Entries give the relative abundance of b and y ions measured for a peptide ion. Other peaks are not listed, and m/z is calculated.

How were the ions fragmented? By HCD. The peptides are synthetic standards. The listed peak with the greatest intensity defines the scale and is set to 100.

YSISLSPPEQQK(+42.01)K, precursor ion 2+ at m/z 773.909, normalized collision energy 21
[147.1128,2] <y1>
[251.1026,3] <b2>
[317.2183,2] <y2>
[364.1867,3] <b3>
[445.2769,2] <y3>
[448.7455,4] <y7 2+>
[451.2187,7] <b4>
[492.2614,2] <y8 2+>
[564.3028,6] <b5>
[573.3355,2] <y4>
[592.3195,4] <y10 2+>
[648.8615,7] <y11 2+>
[651.3348,13] <b6>
[692.3776,2] <y12 2+>
[748.3876,1] <b7>
[799.4308,6] <y6>
[896.4836,100] <y7>
[983.5156,55] <y8>
[1096.5997,9] <y9>
[1183.6317,13] <y10>
[1230.6001,1] <b11>
[1400.7056,3] <b12>

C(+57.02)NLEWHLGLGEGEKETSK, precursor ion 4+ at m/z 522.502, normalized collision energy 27
[147.1128,12] <y1>
[234.1448,3] <y2>
[275.0808,39] <b2>
[335.1925,7] <y3>
[388.1649,15] <b3>
[389.7007,34] <y7 2+>
[420.6765,17] <b6 2+>
[462.2404,31] <y13 3+>
[464.2351,8] <y4>
[477.2185,7] <b7 2+>
[482.7327,15] <y9 2+>
[517.2075,8] <b4>
[524.2668,90] <y14 3+>
[539.2748,12] <y10 2+>
[562.2713,10] <b9 2+>
[567.2811,39] <y15 3+>
[567.7855,64] <y11 2+>
[592.3301,8] <y5>
[604.9757,100] <y16 3+>
[624.3275,61] <y12 2+>
[642.9901,24] <y17 3+>
[655.3033,2] <b11 2+>
[692.8570,27] <y13 2+>
[778.3941,8] <y7>
[785.8966,15] <y14 2+>
[840.3458,3] <b6>
[850.4179,12] <y15 2+>
[964.4582,5] <y9>

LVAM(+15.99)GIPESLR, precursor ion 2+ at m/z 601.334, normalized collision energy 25
[213.1598,8] <b2>
[284.1969,4] <b3>
[375.2350,1] <y3>
[431.2323,3] <b4>
[459.7393,2] <y8 2+>
[488.2537,3] <b5>
[495.2579,20] <y9 2+>
[544.7921,2] <y10 2+>
[601.3304,100] <y5>
[714.4145,2] <y6>
[771.4359,11] <y7>
[918.4713,4] <y8>
[989.5084,11] <y9>